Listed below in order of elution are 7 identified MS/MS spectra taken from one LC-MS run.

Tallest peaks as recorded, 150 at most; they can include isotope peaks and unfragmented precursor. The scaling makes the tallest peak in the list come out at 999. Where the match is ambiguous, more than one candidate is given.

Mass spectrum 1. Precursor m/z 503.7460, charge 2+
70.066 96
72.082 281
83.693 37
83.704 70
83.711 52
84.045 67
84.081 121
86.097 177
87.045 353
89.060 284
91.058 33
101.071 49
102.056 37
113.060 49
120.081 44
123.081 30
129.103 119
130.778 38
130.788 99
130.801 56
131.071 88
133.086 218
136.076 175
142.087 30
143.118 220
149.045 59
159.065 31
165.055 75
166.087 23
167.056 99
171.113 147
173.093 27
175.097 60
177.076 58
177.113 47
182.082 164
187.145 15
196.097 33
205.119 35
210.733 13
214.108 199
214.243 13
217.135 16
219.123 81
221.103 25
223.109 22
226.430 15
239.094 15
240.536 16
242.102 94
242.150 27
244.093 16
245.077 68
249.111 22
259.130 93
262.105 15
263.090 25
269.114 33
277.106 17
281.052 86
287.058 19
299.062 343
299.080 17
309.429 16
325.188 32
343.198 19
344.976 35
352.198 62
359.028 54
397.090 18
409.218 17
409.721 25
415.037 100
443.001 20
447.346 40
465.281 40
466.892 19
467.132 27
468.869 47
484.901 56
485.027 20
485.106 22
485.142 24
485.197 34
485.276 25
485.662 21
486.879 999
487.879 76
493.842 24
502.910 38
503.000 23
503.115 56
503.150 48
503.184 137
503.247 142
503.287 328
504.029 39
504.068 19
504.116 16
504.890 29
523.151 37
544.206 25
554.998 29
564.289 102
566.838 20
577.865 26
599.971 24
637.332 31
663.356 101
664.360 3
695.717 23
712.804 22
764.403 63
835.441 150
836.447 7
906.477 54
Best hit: ITHIGDTSY - 90%
Taxon: Homo sapiens
Order not fixed by the main ion series: I1-H3, G5-D6
Ions assigned: 182.082 [y1], 269.114 [y2], 352.198 [b3], 465.281 [b4], 637.332 [b6], 187.145 [a2], 86.097 [imm. L/I], 136.076 [imm. Y]

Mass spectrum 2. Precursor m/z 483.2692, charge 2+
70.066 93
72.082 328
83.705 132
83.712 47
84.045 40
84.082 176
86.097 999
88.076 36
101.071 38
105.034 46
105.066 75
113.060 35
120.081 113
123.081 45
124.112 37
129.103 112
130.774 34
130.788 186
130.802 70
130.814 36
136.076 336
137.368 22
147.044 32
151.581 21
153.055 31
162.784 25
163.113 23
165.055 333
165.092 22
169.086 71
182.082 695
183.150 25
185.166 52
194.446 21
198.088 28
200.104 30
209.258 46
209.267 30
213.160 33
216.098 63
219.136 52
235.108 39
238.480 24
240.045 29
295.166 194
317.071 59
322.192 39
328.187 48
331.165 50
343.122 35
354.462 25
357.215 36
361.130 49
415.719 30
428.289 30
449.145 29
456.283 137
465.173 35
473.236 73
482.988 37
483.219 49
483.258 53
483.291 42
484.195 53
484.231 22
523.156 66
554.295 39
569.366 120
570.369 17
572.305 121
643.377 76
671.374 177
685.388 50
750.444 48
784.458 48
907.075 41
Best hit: SQKEVVLY - 99%
Taxon: Homo sapiens
Order not fixed by the main ion series: S1-Q2, K3-E4
Ions assigned: 182.082 [y1], 295.166 [y2], 750.444 [y6], 216.098 [b2], 473.236 [b4], 572.305 [b5], 671.374 [b6], 784.458 [b7], 198.088 [b2-H2O], 554.295 [b5-H2O], 643.377 [a6], 185.166 [int(VL-CO)], 213.160 [int(VL)], 328.187 [int(EVV)], 357.215 [int(KEV)], 456.283 [int(KEVV)], 72.082 [imm. V], 84.045 [imm. E-H2O], 84.082 [imm. K-NH3], 86.097 [imm. L/I], 101.071 [imm. Q], 136.076 [imm. Y]

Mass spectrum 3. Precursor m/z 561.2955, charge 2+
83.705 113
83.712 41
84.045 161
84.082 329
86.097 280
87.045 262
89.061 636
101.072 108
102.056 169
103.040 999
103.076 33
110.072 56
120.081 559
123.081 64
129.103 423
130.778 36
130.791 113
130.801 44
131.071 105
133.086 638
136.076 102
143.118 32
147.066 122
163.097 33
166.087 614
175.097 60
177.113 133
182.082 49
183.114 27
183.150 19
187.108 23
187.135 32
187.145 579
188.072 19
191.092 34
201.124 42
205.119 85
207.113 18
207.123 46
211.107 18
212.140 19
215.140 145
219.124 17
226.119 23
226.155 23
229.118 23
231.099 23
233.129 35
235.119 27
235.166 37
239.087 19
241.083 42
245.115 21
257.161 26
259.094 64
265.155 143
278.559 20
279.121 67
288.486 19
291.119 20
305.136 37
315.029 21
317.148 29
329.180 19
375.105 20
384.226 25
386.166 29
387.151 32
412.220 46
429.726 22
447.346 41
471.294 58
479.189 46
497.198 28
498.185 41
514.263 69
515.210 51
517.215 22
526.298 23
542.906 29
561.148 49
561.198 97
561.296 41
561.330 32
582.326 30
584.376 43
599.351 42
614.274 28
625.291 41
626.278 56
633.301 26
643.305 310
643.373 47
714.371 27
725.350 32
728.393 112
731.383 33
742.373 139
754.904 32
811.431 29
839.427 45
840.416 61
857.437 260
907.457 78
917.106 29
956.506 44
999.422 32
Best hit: TLKQQEEVF - 99%
Taxon: Homo sapiens
Order not fixed by the main ion series: T1-L2, K3-Q4
Ions assigned: 166.087 [y1], 265.155 [y2], 907.457 [y7], 215.140 [b2], 471.294 [b4], 599.351 [b5], 728.393 [b6], 857.437 [b7], 956.506 [b8], 582.326 [b5-NH3], 839.427 [b7-H2O], 840.416 [b7-NH3], 187.145 [a2], 561.296 [p++], 386.166 [int(QQE)], 387.151 [int(QEE)], 514.263 [int(KQQE)], 515.210 [int(QQEE)], 84.045 [imm. E-H2O], 84.082 [imm. K-NH3], 86.097 [imm. L/I], 101.072 [imm. Q], 102.056 [imm. E], 120.081 [imm. F]

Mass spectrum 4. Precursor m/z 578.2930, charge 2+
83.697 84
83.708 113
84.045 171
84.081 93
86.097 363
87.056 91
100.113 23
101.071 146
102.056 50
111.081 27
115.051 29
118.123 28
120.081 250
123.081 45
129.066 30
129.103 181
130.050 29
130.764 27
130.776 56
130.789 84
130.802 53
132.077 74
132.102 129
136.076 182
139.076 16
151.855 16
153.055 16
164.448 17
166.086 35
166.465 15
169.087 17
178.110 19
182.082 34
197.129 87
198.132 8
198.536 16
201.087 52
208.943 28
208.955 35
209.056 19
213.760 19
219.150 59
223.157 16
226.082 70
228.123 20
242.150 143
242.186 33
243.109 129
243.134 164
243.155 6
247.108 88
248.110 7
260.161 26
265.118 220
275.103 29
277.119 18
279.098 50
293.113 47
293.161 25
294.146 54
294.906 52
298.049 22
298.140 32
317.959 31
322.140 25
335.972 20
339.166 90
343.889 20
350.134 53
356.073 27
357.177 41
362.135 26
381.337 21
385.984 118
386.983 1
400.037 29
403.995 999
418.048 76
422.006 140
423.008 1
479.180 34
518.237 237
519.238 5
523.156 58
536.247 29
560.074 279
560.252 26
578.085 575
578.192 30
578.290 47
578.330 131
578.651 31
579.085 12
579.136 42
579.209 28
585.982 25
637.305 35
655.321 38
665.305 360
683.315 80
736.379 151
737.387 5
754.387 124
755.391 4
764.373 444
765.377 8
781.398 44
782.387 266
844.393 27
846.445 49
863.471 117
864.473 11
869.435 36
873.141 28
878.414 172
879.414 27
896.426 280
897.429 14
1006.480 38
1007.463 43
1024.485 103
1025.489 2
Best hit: EYSRFVNQI - 99%
Taxon: Homo sapiens
Order not fixed by the main ion series: E1-Y2, S3-R4
Ions assigned: 132.102 [y1], 260.161 [y2], 863.471 [y7], 293.113 [b2], 536.247 [b4], 683.315 [b5], 782.387 [b6], 896.426 [b7], 1024.485 [b8], 242.150 [y2-H2O], 243.134 [y2-NH3], 357.177 [y3-NH3], 846.445 [y7-NH3], 275.103 [b2-H2O], 362.135 [b3-H2O], 518.237 [b4-H2O], 665.305 [b5-H2O], 764.373 [b6-H2O], 878.414 [b7-H2O], 1006.480 [b8-H2O], 1007.463 [b8-NH3], 102.056 [a1], 265.118 [a2], 655.321 [a5], 754.387 [a6], 578.290 [p++], 243.109 [int(NQ)], 84.045 [imm. E-H2O], 86.097 [imm. L/I], 87.056 [imm. N], 101.071 [imm. Q], 120.081 [imm. F], 136.076 [imm. Y], 519.238 [b4-H2O isotope], 755.391 [a6 isotope], 765.377 [b6-H2O isotope], 864.473 [y7 isotope], 879.414 [b7-H2O isotope], 897.429 [b7 isotope], 1025.489 [b8 isotope]

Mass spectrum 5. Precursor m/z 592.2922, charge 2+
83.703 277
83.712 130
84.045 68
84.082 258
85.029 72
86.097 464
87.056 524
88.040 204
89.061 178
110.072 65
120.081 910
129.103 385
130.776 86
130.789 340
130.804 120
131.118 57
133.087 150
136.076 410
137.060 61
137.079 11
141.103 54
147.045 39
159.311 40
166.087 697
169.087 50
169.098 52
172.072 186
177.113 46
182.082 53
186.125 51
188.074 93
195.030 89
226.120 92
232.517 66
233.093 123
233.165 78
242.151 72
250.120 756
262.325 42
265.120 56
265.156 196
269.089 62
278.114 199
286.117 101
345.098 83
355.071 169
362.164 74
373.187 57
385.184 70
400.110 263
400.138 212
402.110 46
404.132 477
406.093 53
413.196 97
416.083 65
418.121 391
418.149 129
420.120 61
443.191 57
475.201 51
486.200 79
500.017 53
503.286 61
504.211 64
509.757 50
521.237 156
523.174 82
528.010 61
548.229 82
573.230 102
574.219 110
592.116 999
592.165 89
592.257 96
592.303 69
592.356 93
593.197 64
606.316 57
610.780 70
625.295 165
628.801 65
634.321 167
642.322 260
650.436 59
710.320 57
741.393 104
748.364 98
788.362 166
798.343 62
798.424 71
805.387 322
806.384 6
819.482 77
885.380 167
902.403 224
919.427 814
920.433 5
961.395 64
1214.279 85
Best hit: NYKDLNGNVF - 99%
Taxon: Homo sapiens
Order not fixed by the main ion series: N1-Y2, K3-D4
Ions assigned: 166.087 [y1], 265.156 [y2], 278.114 [b2], 521.237 [b4], 634.321 [b5], 748.364 [b6], 805.387 [b7], 919.427 [b8], 509.757 [b9++], 504.211 [b4-NH3], 788.362 [b7-NH3], 902.403 [b8-NH3], 87.056 [a1], 250.120 [a2], 172.072 [int(NG)], 286.117 [int(NGN)], 385.184 [int(NGNV)], 84.082 [imm. K-NH3], 86.097 [imm. L/I], 88.040 [imm. D], 120.081 [imm. F], 136.076 [imm. Y], 137.079 [imm. Y isotope], 806.384 [b7 isotope], 920.433 [b8 isotope]

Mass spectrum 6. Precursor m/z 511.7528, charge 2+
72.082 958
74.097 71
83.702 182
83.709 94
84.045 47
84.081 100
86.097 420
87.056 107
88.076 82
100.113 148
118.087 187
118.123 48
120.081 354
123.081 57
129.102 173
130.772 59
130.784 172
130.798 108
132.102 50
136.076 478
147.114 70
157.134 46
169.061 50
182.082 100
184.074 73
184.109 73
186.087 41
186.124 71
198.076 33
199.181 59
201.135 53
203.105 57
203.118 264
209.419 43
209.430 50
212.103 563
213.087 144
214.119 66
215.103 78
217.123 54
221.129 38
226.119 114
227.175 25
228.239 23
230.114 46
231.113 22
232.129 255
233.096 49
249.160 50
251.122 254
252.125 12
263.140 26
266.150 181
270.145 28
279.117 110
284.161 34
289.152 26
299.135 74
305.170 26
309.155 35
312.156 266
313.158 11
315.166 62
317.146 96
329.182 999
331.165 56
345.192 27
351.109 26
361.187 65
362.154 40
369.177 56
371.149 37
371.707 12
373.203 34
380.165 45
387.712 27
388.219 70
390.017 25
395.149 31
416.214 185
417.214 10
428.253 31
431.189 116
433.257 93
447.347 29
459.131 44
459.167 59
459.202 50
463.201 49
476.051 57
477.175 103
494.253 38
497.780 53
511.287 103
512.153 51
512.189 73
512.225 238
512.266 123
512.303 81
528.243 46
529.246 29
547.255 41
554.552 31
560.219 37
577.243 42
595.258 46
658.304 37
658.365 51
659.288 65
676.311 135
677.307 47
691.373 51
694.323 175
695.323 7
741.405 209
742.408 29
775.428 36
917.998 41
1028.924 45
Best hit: FMTTNVPNV - 99%
Taxon: Homo sapiens
Order not fixed by the main ion series: F1-M2, T4-N5
Ions assigned: 118.087 [y1], 232.129 [y2], 329.182 [y3], 428.253 [y4], 279.117 [b2], 380.165 [b3], 595.258 [b5], 694.323 [b6], 214.119 [y2-H2O], 215.103 [y2-NH3], 312.156 [y3-NH3], 362.154 [b3-H2O], 463.201 [b4-H2O], 577.243 [b5-H2O], 676.311 [b6-H2O], 251.122 [a2], 299.135 [int(TTN-H2O)], 315.166 [int(TNV)], 317.146 [int(TTN)], 416.214 [int(TTNV)], 72.082 [imm. V], 87.056 [imm. N], 120.081 [imm. F], 252.125 [a2 isotope], 313.158 [y3-NH3 isotope], 417.214 [int(TTNV) isotope], 695.323 [b6 isotope]

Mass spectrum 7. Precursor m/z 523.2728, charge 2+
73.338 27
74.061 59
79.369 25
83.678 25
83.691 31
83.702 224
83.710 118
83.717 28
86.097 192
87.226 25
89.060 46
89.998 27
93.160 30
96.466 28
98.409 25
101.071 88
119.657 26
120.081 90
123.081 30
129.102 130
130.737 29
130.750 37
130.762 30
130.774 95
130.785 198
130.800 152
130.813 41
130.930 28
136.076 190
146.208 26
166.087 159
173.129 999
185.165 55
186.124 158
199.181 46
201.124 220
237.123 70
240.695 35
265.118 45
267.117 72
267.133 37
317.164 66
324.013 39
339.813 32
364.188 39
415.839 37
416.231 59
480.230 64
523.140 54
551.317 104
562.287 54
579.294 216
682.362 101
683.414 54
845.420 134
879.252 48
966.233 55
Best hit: TVYMGKVTF - 99%
Taxon: Homo sapiens
Order not fixed by the main ion series: T1-V2, G5-V7
Ions assigned: 166.087 [y1], 267.133 [y2], 551.317 [y5], 682.362 [y6], 845.420 [y7], 201.124 [b2], 364.188 [b3], 74.061 [a1], 173.129 [a2], 186.124 [int(GK)], 317.164 [int(MGK)], 416.231 [int(MGKV)], 480.230 [int(YMGK)], 120.081 [imm. F], 136.076 [imm. Y]

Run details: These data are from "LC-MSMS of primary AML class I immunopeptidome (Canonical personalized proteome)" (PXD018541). The sample comes from Homo sapiens. Experimental condition: material: leukemic blasts; clinical group: acute myeloid leukemia; extract: MHC class I peptides. The analysis was done without digesting the sample with a protease. The experiment used Q Exactive HF as its mass spectrometer.